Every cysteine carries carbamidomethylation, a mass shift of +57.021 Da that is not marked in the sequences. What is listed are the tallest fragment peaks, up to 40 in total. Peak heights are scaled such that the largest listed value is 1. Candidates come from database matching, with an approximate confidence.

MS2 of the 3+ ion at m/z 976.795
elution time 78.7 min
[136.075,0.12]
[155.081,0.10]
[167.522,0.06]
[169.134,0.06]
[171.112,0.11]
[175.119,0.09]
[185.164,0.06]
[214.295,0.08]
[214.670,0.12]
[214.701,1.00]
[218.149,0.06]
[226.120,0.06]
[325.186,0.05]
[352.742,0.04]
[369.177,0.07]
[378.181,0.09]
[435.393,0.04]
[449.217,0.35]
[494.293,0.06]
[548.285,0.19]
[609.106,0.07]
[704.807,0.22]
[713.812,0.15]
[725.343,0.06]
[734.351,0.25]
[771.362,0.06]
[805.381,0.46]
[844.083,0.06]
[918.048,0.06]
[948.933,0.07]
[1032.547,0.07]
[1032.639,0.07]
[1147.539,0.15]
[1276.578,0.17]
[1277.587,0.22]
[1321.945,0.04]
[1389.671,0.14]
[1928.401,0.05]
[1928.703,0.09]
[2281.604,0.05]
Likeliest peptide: TPGAVNACHLSCSALLQ(+0.98)DNIADAVACAK, probable, 90%
Chemical formula: C120H198N36O43S3; Intensity explained: 53%; Bonds covered: 11 of 27; Protein: Lysozyme C (LYZ, P61626); Protein positions: 88-115; Protein's organism: Homo sapiens; Measured neutral mass: 2927.363 Da; Residues the ladder does not order: T1-A14, N19-I20, D22-A23, A27-K28
Ion assignments:
y2 +AK 218.149
y3 +C 378.181
y4 +A 449.217
y5 +V 548.285
y7 +DA 734.351
y8 +A 805.381
y11 +DNI 1147.539
y12 +Q(+0.98) 1276.578
y13 +L 1389.671
b14(2+) 713.812
b18(2+) 948.933
b14-H2O(2+) 704.807
a2 171.112
int(PG) 155.081
int(PGA) 226.120
int(PGAV) 325.186
y12 M+1 1277.587

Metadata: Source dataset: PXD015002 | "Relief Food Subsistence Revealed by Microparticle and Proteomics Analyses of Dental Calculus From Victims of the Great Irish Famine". Sampled organism(s): Homo sapiens. Recorded for this sample: material: dental calculus (archaeological). Digestion: trypsin. Measurements were performed with Q Exactive as the instrument.